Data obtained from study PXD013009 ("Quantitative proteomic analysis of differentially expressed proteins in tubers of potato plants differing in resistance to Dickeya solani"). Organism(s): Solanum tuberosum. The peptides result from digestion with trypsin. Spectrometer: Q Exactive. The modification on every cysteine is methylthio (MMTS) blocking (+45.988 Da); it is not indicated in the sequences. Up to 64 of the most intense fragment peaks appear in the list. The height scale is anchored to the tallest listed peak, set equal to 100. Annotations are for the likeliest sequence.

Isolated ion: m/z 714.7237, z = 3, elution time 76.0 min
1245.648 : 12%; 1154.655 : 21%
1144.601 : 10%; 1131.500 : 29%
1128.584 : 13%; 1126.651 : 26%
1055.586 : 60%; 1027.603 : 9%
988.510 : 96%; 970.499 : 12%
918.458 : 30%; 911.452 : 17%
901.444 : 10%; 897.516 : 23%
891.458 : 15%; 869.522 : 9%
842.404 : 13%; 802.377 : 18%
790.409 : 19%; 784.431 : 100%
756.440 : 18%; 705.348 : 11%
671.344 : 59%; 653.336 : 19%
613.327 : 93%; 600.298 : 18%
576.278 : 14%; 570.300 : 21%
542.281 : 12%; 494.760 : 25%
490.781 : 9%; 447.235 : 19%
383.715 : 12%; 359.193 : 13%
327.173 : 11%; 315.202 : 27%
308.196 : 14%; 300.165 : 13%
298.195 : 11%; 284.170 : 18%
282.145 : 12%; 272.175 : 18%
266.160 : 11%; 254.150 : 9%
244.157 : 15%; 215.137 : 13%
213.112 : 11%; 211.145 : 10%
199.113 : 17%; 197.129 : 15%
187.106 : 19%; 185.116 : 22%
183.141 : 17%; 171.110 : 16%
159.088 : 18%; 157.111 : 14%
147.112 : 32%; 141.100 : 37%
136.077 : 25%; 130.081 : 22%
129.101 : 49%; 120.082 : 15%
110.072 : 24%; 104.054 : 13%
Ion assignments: 784.431 (b7); 988.510 (y8); 1055.586 (b10); 671.344 (b6); 129.101 (y1-H2O); 147.112 (y1); 1126.651 (a11); 494.760 (y8 2+); 136.077 (imm Y); 110.072 (imm H); 897.516 (b8); 570.300 (b5); 1154.655 (b11); 790.409 (y6); 653.336 (b6-H2O); 447.235 (y3); 284.170 (y2); 756.440 (a7); 891.458 (y7); 197.129 (int(VP)); 576.278 (y4); 970.499 (y8-H2O); 542.281 (int(PTTIE)); 1245.648 (y11); 383.715 (b7-H2O 2+); 266.160 (y2-H2O); 327.173 (b6-H2O 2+); 705.348 (int(PTTIEY)); 1144.601 (y10); 869.522 (a8); 490.781 (b9-H2O 2+); 254.150 (int(GVP))
What it could be:
1) RALNDTIITGVPTTIEYHK | 99%
Modified residues: none
Calculated mass: 2141.1481 Da
Precursor mass error: +0.6 ppm
Bonds covered: 13 of 18
Measured neutral mass: 2141.149 Da